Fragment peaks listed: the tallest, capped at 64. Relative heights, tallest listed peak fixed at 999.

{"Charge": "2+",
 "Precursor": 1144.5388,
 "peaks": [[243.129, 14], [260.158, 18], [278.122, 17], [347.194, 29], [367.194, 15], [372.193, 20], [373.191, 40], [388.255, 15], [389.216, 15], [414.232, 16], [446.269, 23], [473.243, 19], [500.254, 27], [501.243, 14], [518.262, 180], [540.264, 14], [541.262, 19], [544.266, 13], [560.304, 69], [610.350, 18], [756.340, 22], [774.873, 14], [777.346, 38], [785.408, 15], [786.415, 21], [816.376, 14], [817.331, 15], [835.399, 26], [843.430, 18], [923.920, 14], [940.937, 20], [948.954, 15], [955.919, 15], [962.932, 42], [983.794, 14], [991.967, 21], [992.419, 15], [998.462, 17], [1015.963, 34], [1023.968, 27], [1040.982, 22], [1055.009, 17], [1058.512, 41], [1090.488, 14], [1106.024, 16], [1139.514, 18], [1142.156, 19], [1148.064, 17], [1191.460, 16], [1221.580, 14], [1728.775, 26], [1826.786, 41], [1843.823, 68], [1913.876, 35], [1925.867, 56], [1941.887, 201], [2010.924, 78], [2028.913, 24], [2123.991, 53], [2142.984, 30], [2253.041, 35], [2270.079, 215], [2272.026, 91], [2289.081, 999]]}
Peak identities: y2 = 260.158; y3 = 347.194; b3-NH3 = 372.193; b3 = 389.216; LNVS internal = 414.232; b4-H2O = 500.254; b4-NH3 = 501.243; b4 = 518.262; y5 = 560.304; b7 = 785.408; b17-NH3^2 = 962.932; y18^2 = 1023.968; b11-H2O = 1221.580; b15 = 1728.775; b17 = 1941.887; b18-H2O = 2010.924; b18 = 2028.913; b19-H2O = 2123.991; y19-NH3 = 2142.984
Shortlist: {"QIFEPGLGMEHC[Carbamidomethyl]DTLNVSLQ": "high, 90%"}
Modified residues: carbamidomethylation on C12
Chemical formula: C98H154N26O33S2
Mass error: +0.8 ppm
Explained intensity: 28%
Bonds covered: 7 of 19
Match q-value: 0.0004
Source protein: Calponin-1 (CNN1, P51911)
Residues: 227-246
Species: Homo sapiens
Measured neutral mass: 2287.063 Da
Termini: one end was not made by the enzyme
Residues whose order the peaks leave open: Q1-I2, P5-L7, G8-L15, N16-V17, L19-Q20

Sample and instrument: Origin (species): Homo sapiens. The protein sample was treated with trypsin for digestion. Instrument = timsTOF Pro. Where isotope peaks gave a fragment's charge, it was converted to its singly charged m/z.